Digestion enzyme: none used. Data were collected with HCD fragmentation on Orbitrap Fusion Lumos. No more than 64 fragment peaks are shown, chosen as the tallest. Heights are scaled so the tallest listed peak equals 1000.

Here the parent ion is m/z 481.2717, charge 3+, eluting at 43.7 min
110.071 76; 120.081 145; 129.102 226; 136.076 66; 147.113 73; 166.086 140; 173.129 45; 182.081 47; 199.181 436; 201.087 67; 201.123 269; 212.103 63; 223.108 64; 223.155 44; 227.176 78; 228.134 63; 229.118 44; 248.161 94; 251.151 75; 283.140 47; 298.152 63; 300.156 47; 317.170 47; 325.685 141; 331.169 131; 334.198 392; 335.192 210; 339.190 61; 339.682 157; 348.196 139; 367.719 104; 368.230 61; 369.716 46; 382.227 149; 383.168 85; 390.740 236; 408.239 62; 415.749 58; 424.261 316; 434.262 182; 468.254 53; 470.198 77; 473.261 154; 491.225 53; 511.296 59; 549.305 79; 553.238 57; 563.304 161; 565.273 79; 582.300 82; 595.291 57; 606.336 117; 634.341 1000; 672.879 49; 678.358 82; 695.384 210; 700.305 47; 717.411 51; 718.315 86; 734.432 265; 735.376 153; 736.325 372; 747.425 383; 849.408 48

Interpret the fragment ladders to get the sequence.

In neutral form, the 3+ precursor at m/z 481.2717 has a mass of 1440.793 Da.

For the y series, read from the C-terminus and start from water plus a proton (19.018):
y1 147.113: +128.095 = K
y2 248.161: +101.048 = T
y3 335.192: +87.031 = S
y4 434.262: +99.070 = V
y5 563.304: +129.042 = E
y6 634.341: +71.037 = A
y7 747.425: +113.084 = L/I
From the final y ion to the whole peptide (MH+): 694.38 = residues left unassigned

Here is the b series, read from the N-terminus and starting from a proton (1.007):
b2 212.103: +211.096 = a mass that would fit N + P
b4 468.254: +256.151 = a mass that would fit K + Q
b5 582.300: +114.046 = N
b6 695.384: +113.084 = L/I

Result: <gap 211.096><gap 256.151>NLLAEVSTK, incomplete where a mass is shown. Read L as L or I.

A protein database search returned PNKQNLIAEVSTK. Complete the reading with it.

The gap of 211.096 is PN, calculated 211.096.
The gap of 256.151 is KQ, calculated 256.154.
The peptide's calculated mass is 1440.794 Da.

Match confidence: almost certain, 99%
Explained peaks: y1-H2O at 129.102, y1 at 147.113, b2 at 212.103, y2 at 248.161, b5-NH3²⁺ at 283.140, int AEV at 300.156, y3 at 335.192, b6-H2O²⁺ at 339.190, b6-NH3²⁺ at 339.682, b6²⁺ at 348.196, y4 at 434.262, b4 at 468.254, y5 at 563.304, b5-NH3 at 565.273, b5 at 582.300, y6 at 634.341, y12²⁺ at 672.879, b6-NH3 at 678.358, b6 at 695.384, y7 at 747.425